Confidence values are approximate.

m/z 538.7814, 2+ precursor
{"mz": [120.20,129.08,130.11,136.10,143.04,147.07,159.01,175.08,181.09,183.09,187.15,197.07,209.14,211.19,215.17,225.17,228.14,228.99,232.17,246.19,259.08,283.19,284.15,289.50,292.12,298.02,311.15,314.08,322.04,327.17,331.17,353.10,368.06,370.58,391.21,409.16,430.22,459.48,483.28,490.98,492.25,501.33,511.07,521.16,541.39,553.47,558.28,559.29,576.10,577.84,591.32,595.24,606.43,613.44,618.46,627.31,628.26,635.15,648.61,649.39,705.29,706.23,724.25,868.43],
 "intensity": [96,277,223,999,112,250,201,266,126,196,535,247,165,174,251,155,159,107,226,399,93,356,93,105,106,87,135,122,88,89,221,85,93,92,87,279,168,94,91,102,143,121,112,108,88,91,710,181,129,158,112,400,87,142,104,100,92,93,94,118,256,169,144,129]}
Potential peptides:
  [-17.0265]-QPYFGAVVGR (high)
Calculated monoisotopic mass: 1075.5451 Da | Error: +2.9 ppm | Cleavages seen: 8 of 9 | Protein match: Galactose mutarotase (Galm, Q8K157)
Ions assigned: immonium Y 136.10, y1 175.08, a2 181.09, b2 209.14, y2 232.17, y3 331.17, y4 430.22, y9^2 or y5-18 483.28, y5 501.33, y6 558.28, y6 M+1 559.29, y7 705.29, y8 868.43

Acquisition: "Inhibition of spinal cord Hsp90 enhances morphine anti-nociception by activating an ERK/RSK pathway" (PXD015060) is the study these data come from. The sample originates from Mus musculus. Tandem mass spectra were obtained on Orbitrap Fusion Lumos. Fragment m/z values are accurate only to about 0.5.